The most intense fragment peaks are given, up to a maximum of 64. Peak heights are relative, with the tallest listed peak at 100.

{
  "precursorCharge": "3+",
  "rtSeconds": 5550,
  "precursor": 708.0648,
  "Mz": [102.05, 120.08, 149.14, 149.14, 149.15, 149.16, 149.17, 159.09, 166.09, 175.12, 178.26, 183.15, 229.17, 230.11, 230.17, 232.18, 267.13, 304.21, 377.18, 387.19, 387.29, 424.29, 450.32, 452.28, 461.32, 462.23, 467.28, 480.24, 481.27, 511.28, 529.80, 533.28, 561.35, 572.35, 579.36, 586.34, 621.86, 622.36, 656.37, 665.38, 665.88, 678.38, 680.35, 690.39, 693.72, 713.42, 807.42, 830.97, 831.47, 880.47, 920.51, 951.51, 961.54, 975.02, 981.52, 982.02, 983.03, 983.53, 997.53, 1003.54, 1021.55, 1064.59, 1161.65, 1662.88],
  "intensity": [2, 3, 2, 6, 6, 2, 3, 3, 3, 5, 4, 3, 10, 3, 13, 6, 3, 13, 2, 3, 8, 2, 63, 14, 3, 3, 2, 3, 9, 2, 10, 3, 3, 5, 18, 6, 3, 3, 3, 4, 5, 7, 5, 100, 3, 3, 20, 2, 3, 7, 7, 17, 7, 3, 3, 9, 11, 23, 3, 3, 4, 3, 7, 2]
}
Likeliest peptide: [TMTpro]-RPTSTNPIASIFAWTR
Probability correct: 99%
Modified residues: a TMTpro tag on the N-terminus
Calculated monoisotopic mass: 2121.1656 Da
Precursor error: +3.3 ppm
Explained intensity: 22%
Protein's organism: Mus musculus
Observed mass: 2121.173 Da
Cleavage: one end was not made by the enzyme
Annotation: y1 at 175.12 | y4 at 533.28 | y5 at 680.35 | y7 at 880.47 | y8 at 951.51 | y9 at 1064.59 | y10 at 1161.65 | b1 at 461.32 | b6 at 961.54 | b6(2+) at 481.27 | b7(2+) at 529.80 | b8(2+) at 586.34 | b9(2+) at 621.86 | b10(2+) at 665.38 | b13(2+) at 830.97 | b10-H2O(2+) at 656.37 | immonium F at 120.08 | immonium W at 159.09 | b9(2+) 13C at 622.36 | b10(2+) 13C at 665.88 | b13(2+) 13C at 831.47

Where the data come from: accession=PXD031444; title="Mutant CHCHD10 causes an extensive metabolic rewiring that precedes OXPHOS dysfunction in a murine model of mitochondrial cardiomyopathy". The sample was sourced from Mus musculus. Conditions of this sample: material: heart. Digest: trypsin. Instrument: Orbitrap Fusion Lumos; fragmentation: HCD.